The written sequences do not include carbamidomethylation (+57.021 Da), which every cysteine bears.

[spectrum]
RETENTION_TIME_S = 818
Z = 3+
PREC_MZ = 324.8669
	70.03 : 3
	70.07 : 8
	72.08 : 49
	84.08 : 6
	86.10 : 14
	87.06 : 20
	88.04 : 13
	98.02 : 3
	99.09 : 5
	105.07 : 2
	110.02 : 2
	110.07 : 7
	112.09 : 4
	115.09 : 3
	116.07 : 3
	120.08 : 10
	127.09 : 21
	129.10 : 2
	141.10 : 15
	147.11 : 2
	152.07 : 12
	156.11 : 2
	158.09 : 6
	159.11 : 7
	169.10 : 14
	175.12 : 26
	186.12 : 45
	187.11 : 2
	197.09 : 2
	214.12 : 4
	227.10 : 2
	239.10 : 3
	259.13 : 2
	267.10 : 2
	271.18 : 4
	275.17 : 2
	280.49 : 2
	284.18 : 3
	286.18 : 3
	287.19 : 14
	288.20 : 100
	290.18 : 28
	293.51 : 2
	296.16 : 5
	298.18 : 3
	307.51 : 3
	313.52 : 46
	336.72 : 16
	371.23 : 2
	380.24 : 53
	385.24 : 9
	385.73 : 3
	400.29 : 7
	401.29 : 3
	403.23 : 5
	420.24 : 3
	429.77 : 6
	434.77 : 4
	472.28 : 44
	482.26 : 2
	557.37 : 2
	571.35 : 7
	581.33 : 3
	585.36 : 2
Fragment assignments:
72.08  immonium V
86.10  immonium L/I
87.06  a1
88.04  immonium D
112.09  immonium R-17
158.09  y1-17
159.11  internal VS-28
169.10  internal VS-18
175.12  y1
186.12  a2
187.11  internal VS
197.09  b2-17
214.12  b2
271.18  y2-17
286.18  internal K(me3)D
287.19  y4^2+
288.20  y2
336.72  y5^2+
371.23  y6-18^2+
380.24  y6^2+
403.23  y3
429.77  y7^2+
472.28  internal SVK(me3)D
Assignment: NVSVK(me3)DIR (0.90)
PTMs: trimethylation on K5
Formula: C42H77N13O13
Precursor mass error: +2.6 ppm
Bond coverage: 7 of 7
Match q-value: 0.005
Residues whose order the peaks leave open: none

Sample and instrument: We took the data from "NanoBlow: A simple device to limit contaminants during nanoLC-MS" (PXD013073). The sample was taken from Mus musculus. Recorded for this sample: material: brain tryptic digest; dose: 500 ng peptide injected. Enzymatic digestion was performed using trypsin. Instrument used: Q Exactive. Fragmentation used: HCD.